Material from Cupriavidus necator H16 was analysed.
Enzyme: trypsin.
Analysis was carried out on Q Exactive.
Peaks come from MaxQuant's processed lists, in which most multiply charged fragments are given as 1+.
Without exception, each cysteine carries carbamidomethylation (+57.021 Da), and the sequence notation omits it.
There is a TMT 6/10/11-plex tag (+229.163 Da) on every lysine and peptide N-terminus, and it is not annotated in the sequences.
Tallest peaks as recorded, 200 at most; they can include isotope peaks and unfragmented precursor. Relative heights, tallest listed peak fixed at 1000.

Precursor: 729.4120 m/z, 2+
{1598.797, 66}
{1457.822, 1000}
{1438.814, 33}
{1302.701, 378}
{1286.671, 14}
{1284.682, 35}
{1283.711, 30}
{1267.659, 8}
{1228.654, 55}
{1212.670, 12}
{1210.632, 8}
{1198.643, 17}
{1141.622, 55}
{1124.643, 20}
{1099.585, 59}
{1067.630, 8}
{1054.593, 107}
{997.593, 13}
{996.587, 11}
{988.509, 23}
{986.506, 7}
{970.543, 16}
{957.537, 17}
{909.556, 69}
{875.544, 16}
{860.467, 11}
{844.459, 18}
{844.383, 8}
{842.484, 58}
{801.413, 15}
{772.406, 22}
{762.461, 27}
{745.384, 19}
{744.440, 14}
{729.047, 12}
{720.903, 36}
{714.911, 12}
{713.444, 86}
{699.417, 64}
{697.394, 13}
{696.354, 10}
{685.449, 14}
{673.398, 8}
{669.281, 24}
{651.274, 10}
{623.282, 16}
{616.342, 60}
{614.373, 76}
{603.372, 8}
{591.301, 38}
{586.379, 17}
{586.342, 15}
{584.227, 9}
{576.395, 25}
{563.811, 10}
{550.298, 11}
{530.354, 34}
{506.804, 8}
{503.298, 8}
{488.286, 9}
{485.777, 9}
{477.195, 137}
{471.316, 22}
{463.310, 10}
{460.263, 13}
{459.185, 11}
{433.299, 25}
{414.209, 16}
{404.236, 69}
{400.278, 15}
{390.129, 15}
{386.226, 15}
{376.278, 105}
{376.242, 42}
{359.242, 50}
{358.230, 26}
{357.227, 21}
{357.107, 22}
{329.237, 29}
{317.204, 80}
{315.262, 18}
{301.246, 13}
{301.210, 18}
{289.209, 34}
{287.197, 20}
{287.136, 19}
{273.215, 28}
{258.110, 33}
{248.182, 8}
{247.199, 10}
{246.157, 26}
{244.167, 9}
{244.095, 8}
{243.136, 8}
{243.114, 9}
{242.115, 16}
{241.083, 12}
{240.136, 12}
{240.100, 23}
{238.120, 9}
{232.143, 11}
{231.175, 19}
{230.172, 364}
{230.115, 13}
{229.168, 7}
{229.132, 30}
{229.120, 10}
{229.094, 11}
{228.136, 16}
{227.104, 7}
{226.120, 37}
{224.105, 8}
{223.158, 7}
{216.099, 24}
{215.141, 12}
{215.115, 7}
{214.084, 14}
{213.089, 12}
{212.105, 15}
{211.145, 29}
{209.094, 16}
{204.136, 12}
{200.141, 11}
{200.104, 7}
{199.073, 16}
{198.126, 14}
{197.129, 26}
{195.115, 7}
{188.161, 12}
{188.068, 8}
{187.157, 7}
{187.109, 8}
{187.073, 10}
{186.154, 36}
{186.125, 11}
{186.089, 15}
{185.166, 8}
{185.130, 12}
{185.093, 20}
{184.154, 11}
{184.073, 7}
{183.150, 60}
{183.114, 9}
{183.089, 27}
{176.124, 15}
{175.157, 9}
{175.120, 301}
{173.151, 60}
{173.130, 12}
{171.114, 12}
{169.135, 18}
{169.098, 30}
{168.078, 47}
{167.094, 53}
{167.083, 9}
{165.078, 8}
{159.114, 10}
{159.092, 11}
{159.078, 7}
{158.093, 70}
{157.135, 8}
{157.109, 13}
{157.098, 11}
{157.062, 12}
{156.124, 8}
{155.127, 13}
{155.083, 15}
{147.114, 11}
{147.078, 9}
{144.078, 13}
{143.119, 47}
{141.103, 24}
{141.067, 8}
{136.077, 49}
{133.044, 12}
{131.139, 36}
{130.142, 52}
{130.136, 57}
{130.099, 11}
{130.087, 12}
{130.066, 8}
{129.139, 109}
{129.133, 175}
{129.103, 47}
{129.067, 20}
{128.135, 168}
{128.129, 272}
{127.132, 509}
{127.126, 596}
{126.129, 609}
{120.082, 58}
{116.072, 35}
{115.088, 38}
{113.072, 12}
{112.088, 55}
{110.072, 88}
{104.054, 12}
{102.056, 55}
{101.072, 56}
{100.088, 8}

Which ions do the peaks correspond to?
175.120: y1 +R
246.157: y2 +A
359.242: y3 +L
488.286: y4 +E
616.342: y5 +Q
745.384: y6 +E
844.459: y7 +V
957.537: y8 +L
1054.593: y9 +P
1141.622: y10 +S
317.204: b1 +S
404.236: b2 +S
614.373: b4 +PL
713.444: b5 +V
842.484: b6 +E
970.543: b7 +Q
1099.585: b8 +E
1212.670: b9 +L
1283.711: b10 +A
157.109: y1-H2O
158.093: y1-NH3
229.132: y2-NH3
386.226: b2-H2O
289.209: a1
376.242: a2
586.379: a4
685.449: a5
720.903: p-NH3^2+
1457.822: p
696.354: internal PLVEQE
101.072: Imm-Q
102.056: Imm-E
112.088: Imm-R-NH3
230.172: tag ion
126.129: reporter ion
127.126: reporter ion
127.132: reporter ion
128.129: reporter ion
128.135: reporter ion
129.133: reporter ion
129.139: reporter ion
130.136: reporter ion
130.142: reporter ion
131.139: reporter ion
176.124: y1 isotope
231.175: tag ion isotope

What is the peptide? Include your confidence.
SSPLVEQELAR (very high, 99%)